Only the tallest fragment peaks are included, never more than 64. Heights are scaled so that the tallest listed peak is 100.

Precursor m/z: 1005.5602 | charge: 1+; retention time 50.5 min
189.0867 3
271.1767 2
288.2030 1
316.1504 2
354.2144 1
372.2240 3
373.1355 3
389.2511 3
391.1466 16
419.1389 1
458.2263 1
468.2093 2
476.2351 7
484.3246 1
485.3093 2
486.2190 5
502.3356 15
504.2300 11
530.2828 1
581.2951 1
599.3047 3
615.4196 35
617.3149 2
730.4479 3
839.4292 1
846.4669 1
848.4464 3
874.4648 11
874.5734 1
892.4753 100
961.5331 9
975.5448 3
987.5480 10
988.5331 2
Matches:
1. STSDIITRI, probability 0.99
Modified residues: none
Calculated mass: 1004.5502 Da
Bonds covered: 7 of 8
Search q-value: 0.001
Order taken from the database: S1-T2
Assigned peaks: 615.4196 -> y5 | 391.1466 -> b4 | 502.3356 -> y4 | 504.2300 -> b5 | 874.4648 -> b8 | 987.5480 -> prec-H2O | 476.2351 -> a5 | 486.2190 -> b5-H2O | 389.2511 -> y3 | 373.1355 -> b4-H2O | 189.0867 -> b2 | 599.3047 -> b6-H2O | 730.4479 -> y6 | 316.1504 -> int. SDI | 485.3093 -> y4-NH3 | 988.5331 -> prec-NH3 | 617.3149 -> b6 | 288.2030 -> y2 | 846.4669 -> a8 | 484.3246 -> y4-H2O

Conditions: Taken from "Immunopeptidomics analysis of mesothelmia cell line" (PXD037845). Biological source: Homo sapiens. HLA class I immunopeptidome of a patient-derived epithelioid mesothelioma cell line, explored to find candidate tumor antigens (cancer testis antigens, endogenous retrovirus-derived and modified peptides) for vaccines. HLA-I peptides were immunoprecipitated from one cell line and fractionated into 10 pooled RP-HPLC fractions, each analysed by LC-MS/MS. The peptides went into the measurement without being digested by a protease. Source instrument: Orbitrap Fusion.